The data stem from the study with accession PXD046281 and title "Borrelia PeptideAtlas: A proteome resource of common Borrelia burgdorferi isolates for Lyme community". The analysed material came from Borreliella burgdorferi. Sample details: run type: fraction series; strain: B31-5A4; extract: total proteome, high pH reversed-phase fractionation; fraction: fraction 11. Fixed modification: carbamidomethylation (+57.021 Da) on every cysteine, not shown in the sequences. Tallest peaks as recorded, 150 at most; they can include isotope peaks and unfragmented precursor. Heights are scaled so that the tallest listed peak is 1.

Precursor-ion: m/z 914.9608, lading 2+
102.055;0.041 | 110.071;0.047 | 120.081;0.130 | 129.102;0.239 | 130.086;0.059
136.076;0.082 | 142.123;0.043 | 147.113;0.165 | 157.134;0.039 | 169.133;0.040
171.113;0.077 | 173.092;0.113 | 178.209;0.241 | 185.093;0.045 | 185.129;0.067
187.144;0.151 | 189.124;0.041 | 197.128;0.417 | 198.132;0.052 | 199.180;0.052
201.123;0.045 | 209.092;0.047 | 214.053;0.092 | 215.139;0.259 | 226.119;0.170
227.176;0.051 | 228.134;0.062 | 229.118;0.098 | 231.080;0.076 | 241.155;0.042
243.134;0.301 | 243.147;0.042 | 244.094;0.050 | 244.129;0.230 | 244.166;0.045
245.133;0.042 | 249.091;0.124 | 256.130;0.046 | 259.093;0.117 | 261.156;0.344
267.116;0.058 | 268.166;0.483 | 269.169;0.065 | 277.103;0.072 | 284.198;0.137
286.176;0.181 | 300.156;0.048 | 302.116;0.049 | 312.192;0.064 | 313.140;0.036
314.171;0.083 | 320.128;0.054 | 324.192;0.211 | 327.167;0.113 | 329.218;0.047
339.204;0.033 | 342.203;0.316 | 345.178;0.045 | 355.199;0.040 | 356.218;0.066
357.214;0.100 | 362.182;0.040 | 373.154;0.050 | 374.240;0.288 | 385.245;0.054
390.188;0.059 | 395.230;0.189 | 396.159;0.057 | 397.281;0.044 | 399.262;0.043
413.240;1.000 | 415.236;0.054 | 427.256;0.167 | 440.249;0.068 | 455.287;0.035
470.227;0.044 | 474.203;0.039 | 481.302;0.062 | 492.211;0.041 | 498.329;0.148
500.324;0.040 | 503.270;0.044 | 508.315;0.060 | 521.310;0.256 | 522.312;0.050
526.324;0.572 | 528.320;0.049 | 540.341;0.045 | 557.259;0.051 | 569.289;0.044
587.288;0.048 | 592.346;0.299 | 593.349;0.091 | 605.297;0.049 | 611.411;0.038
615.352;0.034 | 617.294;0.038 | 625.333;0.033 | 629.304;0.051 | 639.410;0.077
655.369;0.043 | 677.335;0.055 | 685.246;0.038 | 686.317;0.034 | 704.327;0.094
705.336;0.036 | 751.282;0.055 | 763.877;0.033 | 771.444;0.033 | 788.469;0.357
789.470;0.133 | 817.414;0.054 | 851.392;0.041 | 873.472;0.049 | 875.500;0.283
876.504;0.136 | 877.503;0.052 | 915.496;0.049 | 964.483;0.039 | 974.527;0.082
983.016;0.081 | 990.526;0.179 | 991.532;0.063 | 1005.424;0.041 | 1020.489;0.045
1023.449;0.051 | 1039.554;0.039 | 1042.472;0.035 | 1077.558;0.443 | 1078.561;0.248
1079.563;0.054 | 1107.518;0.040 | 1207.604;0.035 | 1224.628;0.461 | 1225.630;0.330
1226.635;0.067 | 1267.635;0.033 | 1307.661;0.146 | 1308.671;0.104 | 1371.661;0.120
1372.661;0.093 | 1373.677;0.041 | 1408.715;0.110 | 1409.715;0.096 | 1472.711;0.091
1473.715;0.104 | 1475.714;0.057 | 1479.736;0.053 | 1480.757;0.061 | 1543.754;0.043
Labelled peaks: 147.113 = y1 +K; 261.156 = y2 +N; 374.240 = y3 +L; 521.310 = y4 +F; 592.346 = y5 +A; 788.469 = y7 +PV; 875.500 = y8 +S; 990.526 = y9 +D; 1077.558 = y10 +S; 1224.628 = y11 +F; 1371.661 = y12 +M[Oxidation]; 1472.711 = y13 +T; 1543.754 = y14 +A; 215.139 = b2 +IT; 286.176 = b3 +A; 357.214 = b4 +A; 605.297 = b6 +TM[Oxidation]; 129.102 = y1-H2O; 130.086 = y1-NH3; 243.147 = y2-H2O; 244.129 = y2-NH3; 771.444 = y7-NH3; 1207.604 = y11-NH3; 1307.661 = y12-CH4SO; 677.335 = y12-H2O++; 1408.715 = y13-CH4SO; 1479.736 = y14-CH4SO; 197.128 = b2-H2O; 268.166 = b3-H2O; 339.204 = b4-H2O; 440.249 = b5-H2O; 587.288 = b6-H2O; 1023.449 = b10-H2O; 187.144 = a2; 329.218 = a4; 171.113 = int. VA; 173.092 = int. TA; 185.093 = int. SP; 228.134 = int. LN; 231.080 = int. TM[Oxidation]-H2O; 249.091 = int. TM[Oxidation]; 302.116 = int. ATM[Oxidation]-H2O; 320.128 = int. ATM[Oxidation]; 345.178 = int. TAAT; 355.199 = int. SPVA; 396.159 = int. TM[Oxidation]F; 415.236 = int. PVAF; 528.320 = int. PVAFL; 120.081 = imm(F); 198.132 = b2-H2O iso1; 245.133 = y2-NH3 iso1; 269.169 = b3-H2O iso1; 522.312 = y4 iso1; 593.349 = y5 iso1; 789.470 = y7 iso1; 876.504 = y8 iso1; 877.503 = y8 iso2; 991.532 = y9 iso1; 1078.561 = y10 iso1; 1079.563 = y10 iso2; 1225.630 = y11 iso1; 1226.635 = y11 iso2; 1308.671 = y12-CH4SO iso1; 1372.661 = y12 iso1; 1373.677 = y12 iso2; 1409.715 = y13-CH4SO iso1; 1473.715 = y13 iso1; 1480.757 = y14-CH4SO iso1
Top hit: ITAATM[Oxidation]FSDSPVAFLNK, probability 0.99
Molecular formula: C82H129N19O26S; Matched intensity: 56%; Backbone bonds with an ion: 14 of 16; Observed mass: 1827.907 Da